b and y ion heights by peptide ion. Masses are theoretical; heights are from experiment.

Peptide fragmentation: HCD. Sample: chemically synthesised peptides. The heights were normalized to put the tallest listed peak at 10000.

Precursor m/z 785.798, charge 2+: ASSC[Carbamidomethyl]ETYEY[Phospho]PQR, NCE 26
-----
159.076 (300) <b2>
175.119 (1100) <y1>
400.230 (7700) <y3>
406.139 (700) <b4>
535.182 (1400) <b5>
636.229 (1200) <b6>
643.260 (4800) <y4>
663.247 (2600) <y9(2+)>
706.763 (2400) <y10(2+)>
750.279 (700) <y11(2+)>
772.303 (5000) <y5>
799.293 (300) <b7>
928.335 (700) <b8>
935.366 (9199) <y6>
1036.414 (10000) <y7>
1165.456 (3301) <y8>
1171.365 (1100) <b9>
1325.487 (800) <y9>
1412.519 (600) <y10>
-----

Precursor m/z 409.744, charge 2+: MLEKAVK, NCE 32
-----
147.113 (6299) <y1>
245.132 (2600) <b2>
246.181 (1700) <y2>
317.218 (4099) <y3>
344.224 (2100) <y6(2+)>
374.174 (300) <b3>
445.313 (3601) <y4>
502.269 (300) <b4>
573.307 (1400) <b5>
574.356 (9800) <y5>
672.375 (200) <b6>
687.440 (10000) <y6>
-----

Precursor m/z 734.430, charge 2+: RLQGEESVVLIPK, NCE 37
-----
147.113 (2000) <y1>
244.166 (10000) <y2>
357.250 (500) <y3>
398.251 (100) <b3>
400.698 (500) <b7(2+)>
450.233 (400) <b8(2+)>
499.767 (300) <b9(2+)>
584.315 (400) <b5>
713.358 (700) <b6>
800.390 (1600) <b7>
899.458 (4600) <b8>
998.527 (5498) <b9>
1111.611 (6401) <b10>
1224.695 (2500) <b11>
-----

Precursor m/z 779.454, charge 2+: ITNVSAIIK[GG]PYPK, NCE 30
-----
147.113 (2100) <y1>
215.139 (2700) <b2>
244.166 (3899) <y2>
329.182 (5200) <b3>
407.229 (600) <y3>
428.250 (1700) <b4>
504.282 (7900) <y4>
515.282 (600) <b5>
586.320 (1100) <b6>
699.404 (700) <b7>
722.912 (1100) <y12(2+)>
746.420 (4199) <y5>
859.504 (4900) <y6>
972.588 (4099) <y7>
1043.625 (3899) <y8>
1130.657 (10000) <y9>
1229.725 (1600) <y10>
1314.742 (400) <b11>
1343.768 (900) <y11>
-----

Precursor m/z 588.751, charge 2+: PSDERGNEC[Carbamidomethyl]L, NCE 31
-----
132.102 (1300) <y1>
185.092 (1400) <b2>
292.133 (2500) <y2>
300.119 (1200) <b3>
378.667 (1100) <b7(2+)>
443.188 (2800) <b8(2+)>
523.204 (3000) <b9(2+)>
585.263 (600) <b5>
756.327 (1400) <b7>
877.383 (3101) <y7>
885.370 (5498) <b8>
992.410 (3899) <y8>
1045.400 (900) <b9>
1079.442 (10000) <y9>
-----

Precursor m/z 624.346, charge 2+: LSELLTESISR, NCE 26
-----
175.119 (400) <y1>
201.123 (1801) <b2>
262.151 (2000) <y2>
330.166 (3999) <b3>
375.235 (1100) <y3>
403.224 (100) <y7(2+)>
443.250 (3401) <b4>
459.766 (200) <y8(2+)>
462.267 (2500) <y4>
524.288 (400) <y9(2+)>
556.334 (1000) <b5>
567.804 (200) <y10(2+)>
591.310 (2600) <y5>
657.382 (300) <b6>
692.357 (10000) <y6>
786.424 (200) <b7>
805.441 (8398) <y7>
873.456 (200) <b8>
918.525 (3701) <y8>
986.540 (100) <b9>
1047.568 (2600) <y9>
1134.600 (1600) <y10>
-----

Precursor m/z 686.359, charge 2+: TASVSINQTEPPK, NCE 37
-----
147.113 (400) <y1>
173.092 (2700) <b2>
244.166 (2400) <y2>
260.124 (1400) <b3>
341.218 (10000) <y3>
470.261 (400) <y4>
571.309 (500) <y5>
699.367 (300) <y6>
813.410 (1300) <y7>
926.494 (600) <y8>
1013.526 (2100) <y9>
1112.595 (300) <y10>
1199.627 (600) <y11>
-----

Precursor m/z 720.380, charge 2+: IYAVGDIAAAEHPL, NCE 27
-----
229.155 (1300) <y2>
277.155 (8198) <b2>
348.192 (10000) <b3>
366.214 (1500) <y3>
447.260 (1000) <b4>
495.256 (600) <y4>
504.282 (200) <b5>
546.788 (200) <y11(2+)>
566.293 (1400) <y5>
582.306 (400) <y12(2+)>
619.309 (800) <b6>
637.330 (1801) <y6>
663.838 (300) <y13(2+)>
708.367 (3101) <y7>
732.393 (300) <b7>
803.430 (200) <b8>
821.452 (1100) <y8>
936.479 (1200) <y9>
993.500 (6299) <y10>
1092.568 (2500) <y11>
1163.605 (3701) <y12>
1211.605 (200) <b12>
1326.669 (300) <y13>
-----

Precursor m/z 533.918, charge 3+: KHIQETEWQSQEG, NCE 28
-----
205.082 (2754) <y2>
254.156 (145) <b4(2+)>
266.161 (870) <b2>
318.677 (435) <b5(2+)>
333.140 (580) <y3>
369.201 (870) <b6(2+)>
379.245 (1884) <b3>
420.173 (724) <y4>
433.722 (2174) <b7(2+)>
507.304 (870) <b4>
526.762 (5220) <b8(2+)>
590.791 (10000) <b9(2+)>
634.307 (6089) <b10(2+)>
636.346 (1160) <b5>
698.336 (3914) <b11(2+)>
737.394 (724) <b6>
762.857 (724) <b12(2+)>
866.437 (4058) <b7>
1052.516 (2463) <b8>
1180.575 (580) <b9>
1267.607 (290) <b10>
-----

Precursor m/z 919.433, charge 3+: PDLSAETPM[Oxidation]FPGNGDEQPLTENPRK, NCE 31
-----
213.087 (10000) <b2>
326.171 (3076) <b3>
400.267 (2051) <y3>
413.203 (2051) <b4>
477.772 (2307) <y8(2+)>
484.240 (1025) <b5>
514.310 (2563) <y4>
613.283 (1794) <b6>
643.352 (2563) <y5>
714.330 (2563) <b7>
744.400 (3076) <y6>
826.405 (3589) <y15(2+)>
899.940 (1025) <y16(2+)>
954.537 (9487) <y8>
958.419 (1025) <b9>
1021.984 (1025) <y18(2+)>
1082.595 (1025) <y9>
1211.638 (1794) <y10>
1383.686 (1282) <y12>
1651.803 (1794) <y15>
-----

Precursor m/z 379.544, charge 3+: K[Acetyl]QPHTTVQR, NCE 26
-----
175.119 (2100) <y1>
267.145 (1700) <b4(2+)>
299.171 (4099) <b2>
303.178 (1700) <y2>
317.669 (400) <b5(2+)>
368.193 (700) <b6(2+)>
371.204 (5601) <y6(2+)>
402.246 (3701) <y3>
419.730 (10000) <y7(2+)>
503.294 (5601) <y4>
533.283 (600) <b4>
604.341 (7500) <y5>
741.400 (2100) <y6>
-----

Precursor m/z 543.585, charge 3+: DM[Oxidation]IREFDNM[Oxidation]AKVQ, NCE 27
-----
147.076 (5400) <y1>
246.145 (2400) <y2>
263.070 (5498) <b2>
266.631 (600) <b4(2+)>
296.660 (1400) <y5(2+)>
331.152 (800) <b5(2+)>
353.681 (2500) <y6(2+)>
374.240 (2900) <y3>
376.154 (800) <b3>
404.687 (500) <b6(2+)>
411.195 (500) <y7(2+)>
445.277 (10000) <y4>
462.200 (2600) <b7(2+)>
519.221 (2700) <b8(2+)>
592.312 (3301) <y5>
592.739 (3101) <b9(2+)>
627.301 (2800) <y10(2+)>
661.297 (2300) <b5>
683.843 (7100) <y11(2+)>
692.305 (700) <b11(2+)>
706.355 (1899) <y6>
741.839 (2500) <b12(2+)>
757.361 (300) <y12(2+)>
808.366 (1700) <b6>
821.382 (900) <y7>
923.393 (3401) <b7>
1037.436 (2000) <b8>
1255.508 (400) <b10>
-----

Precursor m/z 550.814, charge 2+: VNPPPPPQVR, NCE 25
-----
214.119 (700) <b2>
347.206 (800) <y6(2+)>
395.732 (800) <y7(2+)>
444.259 (10000) <y8(2+)>
693.404 (500) <y6>
790.457 (700) <y7>
887.510 (500) <y8>
-----

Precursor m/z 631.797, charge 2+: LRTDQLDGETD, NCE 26
-----
134.045 (600) <y1>
235.092 (6802) <y2>
270.192 (400) <b2>
364.135 (100) <y3>
364.208 (100) <b6(2+)>
421.157 (200) <y4>
421.722 (300) <b7(2+)>
450.233 (400) <b8(2+)>
486.267 (700) <b4>
514.754 (1000) <b9(2+)>
536.183 (300) <y5>
565.278 (1899) <b10(2+)>
614.326 (1600) <b5>
649.268 (200) <y6>
727.410 (3101) <b6>
842.437 (4099) <b7>
899.458 (2300) <b8>
1028.501 (10000) <b9>
1129.548 (400) <b10>
-----